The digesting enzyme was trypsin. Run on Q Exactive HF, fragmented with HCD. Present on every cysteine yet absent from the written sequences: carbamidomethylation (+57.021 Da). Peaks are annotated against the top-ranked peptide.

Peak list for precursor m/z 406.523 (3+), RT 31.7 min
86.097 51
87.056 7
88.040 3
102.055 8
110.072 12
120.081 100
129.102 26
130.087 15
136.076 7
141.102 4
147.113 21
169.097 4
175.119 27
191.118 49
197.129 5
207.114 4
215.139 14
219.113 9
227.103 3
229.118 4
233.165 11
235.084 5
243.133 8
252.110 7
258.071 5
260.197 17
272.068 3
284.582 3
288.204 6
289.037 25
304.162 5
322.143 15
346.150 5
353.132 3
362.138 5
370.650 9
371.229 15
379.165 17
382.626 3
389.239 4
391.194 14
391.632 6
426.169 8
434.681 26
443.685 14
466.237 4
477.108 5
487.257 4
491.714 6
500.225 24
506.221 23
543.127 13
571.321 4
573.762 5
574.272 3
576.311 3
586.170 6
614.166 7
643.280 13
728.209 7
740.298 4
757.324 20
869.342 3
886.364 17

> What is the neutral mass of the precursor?
The neutral mass is 1216.547 Da, from (m/z − 1.00728) × 3.

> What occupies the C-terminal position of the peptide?
Arginine, i.e. R.

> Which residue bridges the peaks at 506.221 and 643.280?
Gap of 137.059 observed, consistent with residue mass 137.059 for histidine (H).

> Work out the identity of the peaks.
175.12 (y1), 391.19 (y3), 506.22 (y4), 643.28 (y5), 322.14 (y5(2+)), 757.32 (y6), 379.17 (y6(2+)), 886.36 (y7), 443.69 (y7(2+)), 500.23 (y8(2+)), 573.76 (y9(2+)), 219.11 (b2), 740.30 (y6-17), 370.65 (y6-17(2+)), 869.34 (y7-17), 434.68 (y7-18(2+)), 491.71 (y8-17(2+)), 191.12 (a2), 215.14 (int. IE-28), 243.13 (int. IE), 252.11 (int. NH), 86.10 (immonium L/I), 87.06 (immonium N), 88.04 (immonium D), 102.06 (immonium E), 110.07 (immonium H), 120.08 (immonium F)

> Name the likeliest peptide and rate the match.
AFIENHDTDR [very strong]